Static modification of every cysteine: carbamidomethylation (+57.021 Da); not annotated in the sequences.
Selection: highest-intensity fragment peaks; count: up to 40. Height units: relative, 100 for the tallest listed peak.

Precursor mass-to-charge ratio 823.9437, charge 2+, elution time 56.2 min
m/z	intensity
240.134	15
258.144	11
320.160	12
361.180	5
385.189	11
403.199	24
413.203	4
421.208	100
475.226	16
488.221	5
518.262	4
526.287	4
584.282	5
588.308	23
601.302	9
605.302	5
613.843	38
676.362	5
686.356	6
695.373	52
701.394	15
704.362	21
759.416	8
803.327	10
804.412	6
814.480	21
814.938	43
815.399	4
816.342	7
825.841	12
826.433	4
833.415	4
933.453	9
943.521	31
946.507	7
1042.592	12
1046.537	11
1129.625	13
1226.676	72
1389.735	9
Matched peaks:
361.180: y3
475.226: y4
588.308: y5
701.394: y6
814.480: y7
943.521: y8
1042.592: y9
1129.625: y10
1226.676: y11
613.843: y11^2+
1389.735: y12
695.373: y12^2+
759.416: y13^2+
258.144: b2
421.208: b3
518.262: b4
605.302: b5
704.362: b6
833.415: b7
240.134: b2-H2O
403.199: b3-H2O
686.356: b6-H2O
815.399: b7-H2O
814.938: prec-H2O^2+
413.203: internal-PSVE
526.287: internal-PSVEL
Sequence: Q[Deamidated]KYPSVELLINGER
Estimated confidence: 0.99
Chemical formula: C73H119N19O24 | Calculated monoisotopic mass: 1645.8675 Da | Mass error: +3.2 ppm | Bond coverage: 11 of 13 | Order taken from the database: G12-R14

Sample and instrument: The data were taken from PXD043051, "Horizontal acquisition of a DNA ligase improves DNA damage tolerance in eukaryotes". Sample organism: Adineta vaga. Experimental condition: material: whole animal soluble protein extract. Cleaved with trypsin. Data acquired on timsTOF Pro.